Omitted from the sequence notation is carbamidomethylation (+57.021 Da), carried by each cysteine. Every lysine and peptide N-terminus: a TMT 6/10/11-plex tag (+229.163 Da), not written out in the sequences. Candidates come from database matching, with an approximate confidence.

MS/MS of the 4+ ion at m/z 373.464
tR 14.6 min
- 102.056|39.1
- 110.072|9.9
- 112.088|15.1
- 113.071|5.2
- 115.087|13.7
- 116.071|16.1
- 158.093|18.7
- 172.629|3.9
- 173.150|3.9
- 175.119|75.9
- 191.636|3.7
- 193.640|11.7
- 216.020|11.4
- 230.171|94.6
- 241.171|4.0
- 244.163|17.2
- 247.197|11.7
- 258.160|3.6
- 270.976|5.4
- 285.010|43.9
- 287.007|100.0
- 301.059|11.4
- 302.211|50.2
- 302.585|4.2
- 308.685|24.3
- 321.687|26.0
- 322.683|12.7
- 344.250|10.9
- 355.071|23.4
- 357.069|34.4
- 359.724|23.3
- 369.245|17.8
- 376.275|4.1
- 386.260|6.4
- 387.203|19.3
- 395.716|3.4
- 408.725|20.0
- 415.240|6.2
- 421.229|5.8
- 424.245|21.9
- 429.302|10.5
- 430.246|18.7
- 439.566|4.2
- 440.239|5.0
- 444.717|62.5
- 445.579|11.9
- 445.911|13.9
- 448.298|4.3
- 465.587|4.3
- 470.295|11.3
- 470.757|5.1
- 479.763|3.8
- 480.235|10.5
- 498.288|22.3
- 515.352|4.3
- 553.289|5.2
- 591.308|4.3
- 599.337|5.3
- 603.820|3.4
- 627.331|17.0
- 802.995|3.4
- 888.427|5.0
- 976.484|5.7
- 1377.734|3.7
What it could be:
  REEEDAKR	0.99
Molecular formula: C56[13C]8H109N17[15N]2O21
Explained intensity: 48%
Organism: Mus musculus
Measured neutral mass: 1489.827 Da
Order taken from the database: none
Peak identities:
- 102.056|39.1 (immonium E)
- 110.072|9.9 (?)
- 112.088|15.1 (immonium R-NH3)
- 113.071|5.2 (?)
- 115.087|13.7 (?)
- 116.071|16.1 (?)
- 158.093|18.7 (y1-NH3)
- 172.629|3.9 (?)
- 173.150|3.9 (?)
- 175.119|75.9 (y1)
- 191.636|3.7 (?)
- 193.640|11.7 (b1 2+)
- 216.020|11.4 (?)
- 230.171|94.6 (intact tag)
- 241.171|4.0 (?)
- 244.163|17.2 (?)
- 247.197|11.7 (?)
- 258.160|3.6 (b2 2+)
- 270.976|5.4 (?)
- 285.010|43.9 (?)
- 287.007|100.0 (?)
- 301.059|11.4 (?)
- 302.211|50.2 (y3 2+)
- 302.585|4.2 (?)
- 308.685|24.3 (?)
- 321.687|26.0 (?)
- 322.683|12.7 (b3 2+)
- 344.250|10.9 (?)
- 355.071|23.4 (?)
- 357.069|34.4 (?)
- 359.724|23.3 (y4 2+)
- 369.245|17.8 (?)
- 376.275|4.1 (?)
- 386.260|6.4 (?)
- 387.203|19.3 (b4 2+)
- 395.716|3.4 (?)
- 408.725|20.0 (?)
- 415.240|6.2 (y5-H2O 2+)
- 421.229|5.8 (?)
- 424.245|21.9 (y5 2+)
- 429.302|10.5 (?)
- 430.246|18.7 (?)
- 439.566|4.2 (?)
- 440.239|5.0 (?)
- 444.717|62.5 (b5 2+)
- 445.579|11.9 (?)
- 445.911|13.9 (?)
- 448.298|4.3 (?)
- 465.587|4.3 (?)
- 470.295|11.3 (?)
- 470.757|5.1 (?)
- 479.763|3.8 (y6-H2O 2+)
- 480.235|10.5 (b6 2+)
- 498.288|22.3 (b2-NH3)
- 515.352|4.3 (y2-NH3)
- 553.289|5.2 (y7 2+)
- 591.308|4.3 (?)
- 599.337|5.3 (?)
- 603.820|3.4 (?)
- 627.331|17.0 (b3-NH3)
- 802.995|3.4 (?)
- 888.427|5.0 (b5)
- 976.484|5.7 (?)
- 1377.734|3.7 (?)

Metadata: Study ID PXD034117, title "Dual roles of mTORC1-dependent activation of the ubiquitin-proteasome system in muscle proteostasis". Material from Mus musculus was analysed. Conditions of this sample: material: skeletal muscle. The proteins were cleaved with trypsin. MS used: Q Exactive HF.